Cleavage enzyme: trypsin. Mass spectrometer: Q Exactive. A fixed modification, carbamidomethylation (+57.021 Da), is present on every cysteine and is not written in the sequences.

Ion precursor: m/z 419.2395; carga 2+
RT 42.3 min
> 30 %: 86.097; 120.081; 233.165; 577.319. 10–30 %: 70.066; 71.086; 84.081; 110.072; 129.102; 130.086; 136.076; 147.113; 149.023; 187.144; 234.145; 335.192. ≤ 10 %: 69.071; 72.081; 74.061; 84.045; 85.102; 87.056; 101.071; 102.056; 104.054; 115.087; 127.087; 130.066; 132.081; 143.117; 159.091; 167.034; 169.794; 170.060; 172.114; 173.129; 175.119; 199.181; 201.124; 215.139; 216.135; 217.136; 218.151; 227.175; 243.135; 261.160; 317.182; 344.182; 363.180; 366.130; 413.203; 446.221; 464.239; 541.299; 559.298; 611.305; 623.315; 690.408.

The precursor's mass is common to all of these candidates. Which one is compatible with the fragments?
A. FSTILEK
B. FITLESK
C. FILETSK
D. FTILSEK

Final answer: C, FILETSK. b and y ions that find a matching peak: 2 for A, 5 for B, 7 for C and 2 for D.

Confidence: 99%
Peak labels: 74.061 (imm(T)) | 84.045 (imm(E-H2O)) | 84.081 (imm(K-NH3)) | 86.097 (imm(L/I)) | 102.056 (imm(E)) | 120.081 (imm(F)) | 129.102 (y1-H2O) | 130.086 (y1-NH3) | 147.113 (y1) | 199.181 (internal IL-CO) | 215.139 (internal LE-CO) | 216.135 (y2-H2O) | 227.175 (internal IL) | 233.165 (a2) | 234.145 (y2) | 243.135 (internal LE) | 261.160 (b2) | 317.182 (y3-H2O) | 335.192 (y3) | 344.182 (internal LET) | 446.221 (y4-H2O) | 464.239 (y4) | 577.319 (y5) | 690.408 (y6)